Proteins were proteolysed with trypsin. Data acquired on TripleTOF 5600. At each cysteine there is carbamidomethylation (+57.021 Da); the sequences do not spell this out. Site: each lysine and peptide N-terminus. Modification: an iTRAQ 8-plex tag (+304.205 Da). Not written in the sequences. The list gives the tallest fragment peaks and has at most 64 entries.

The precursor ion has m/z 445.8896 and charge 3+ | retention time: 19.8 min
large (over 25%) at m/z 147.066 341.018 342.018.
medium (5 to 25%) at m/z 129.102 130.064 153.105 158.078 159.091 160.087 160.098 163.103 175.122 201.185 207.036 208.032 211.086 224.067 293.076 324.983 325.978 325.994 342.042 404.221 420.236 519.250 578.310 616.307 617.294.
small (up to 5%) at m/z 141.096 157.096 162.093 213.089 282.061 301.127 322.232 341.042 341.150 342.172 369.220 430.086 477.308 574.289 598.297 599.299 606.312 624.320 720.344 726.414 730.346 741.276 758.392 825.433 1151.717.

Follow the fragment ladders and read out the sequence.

The neutral mass of the precursor (m/z 445.8896, 3+) is 1334.647 Da.

y ions in order from the C-terminus, measured from water plus a proton (19.018):
y1 175.122: +156.104 = R
y3 404.221: +229.099 = maybe Q + T; order not shown
y4 519.250: +115.029 = D
y5 616.307: +97.057 = P
y6 730.346: +114.039 = N
Taking the last y ion from MH+ leaves 605.31 = maybe D + W, after taking off the terminal +304.21; order not shown

With a proton (1.007) as the starting point, the b ladder from the N-terminus reads:
b1 420.236: +419.229 = D with the terminal +304.21
b2 606.312: +186.076 = W

So far the sequence reads DWNPD[229.099 Da]R, with masses in place of the unread parts.

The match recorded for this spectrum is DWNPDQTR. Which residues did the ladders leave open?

Gap 229.099 -> QT (229.106)
Peptide mass: 1334.652 Da (calculated).

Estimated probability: 99%
Interpreted peaks: b1 420.236; Imm-W 159.091; y5 616.307; y4 519.250; y1 175.122; y3 404.221; a2 578.310; b2 606.312; y5-H2O 598.297; y6 730.346